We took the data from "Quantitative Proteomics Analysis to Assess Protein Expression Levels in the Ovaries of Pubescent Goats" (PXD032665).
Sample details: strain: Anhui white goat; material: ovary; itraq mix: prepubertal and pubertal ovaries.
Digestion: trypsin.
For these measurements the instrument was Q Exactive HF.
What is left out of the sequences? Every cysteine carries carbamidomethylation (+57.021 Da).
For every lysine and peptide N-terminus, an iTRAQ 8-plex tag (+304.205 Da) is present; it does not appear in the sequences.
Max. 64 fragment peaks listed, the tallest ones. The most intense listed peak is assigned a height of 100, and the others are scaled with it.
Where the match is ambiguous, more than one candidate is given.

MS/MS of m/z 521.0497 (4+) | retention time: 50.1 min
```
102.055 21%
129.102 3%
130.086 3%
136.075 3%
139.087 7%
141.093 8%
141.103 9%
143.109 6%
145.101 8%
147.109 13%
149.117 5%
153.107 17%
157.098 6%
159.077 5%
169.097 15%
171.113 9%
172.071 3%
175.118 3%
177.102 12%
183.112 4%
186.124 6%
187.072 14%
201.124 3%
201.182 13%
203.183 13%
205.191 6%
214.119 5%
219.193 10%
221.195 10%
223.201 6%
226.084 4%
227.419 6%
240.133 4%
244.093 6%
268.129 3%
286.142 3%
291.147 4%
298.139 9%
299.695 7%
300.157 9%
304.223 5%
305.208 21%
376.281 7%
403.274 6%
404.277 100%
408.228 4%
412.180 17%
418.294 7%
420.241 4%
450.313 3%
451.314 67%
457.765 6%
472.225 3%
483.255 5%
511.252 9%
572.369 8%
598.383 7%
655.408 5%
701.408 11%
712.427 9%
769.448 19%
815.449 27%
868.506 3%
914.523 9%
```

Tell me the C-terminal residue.
K, lysine.

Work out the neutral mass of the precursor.
Subtract 1.00728 from the m/z and multiply the result by 4: 2080.170 Da.

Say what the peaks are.
y1 +K 451.314, y2 +F 598.383, y2 2+ 299.695, y3 +G 655.408, y4 +G 712.427, y5 +G 769.448, y6 +V 868.506, b1 +V 404.277, b3 +PA 572.369, b4 +E 701.408, b5 +N 815.449, b6 +V 914.523, a1 376.281, internal-VG-CO 129.102, internal-PA-CO 141.103, internal-VG 157.098, internal-GE-CO 159.077, internal-PA 169.097, internal-LG 171.113, internal-GGG 172.071, internal-NV-CO 186.124, internal-GE 187.072, internal-NV 214.119, internal-EN 244.093, internal-PAE 298.139, internal-PAEN 412.180, immonium E 102.055

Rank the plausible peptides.
VPAENVLGEVGGGFK - 99%

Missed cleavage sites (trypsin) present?
None were missed.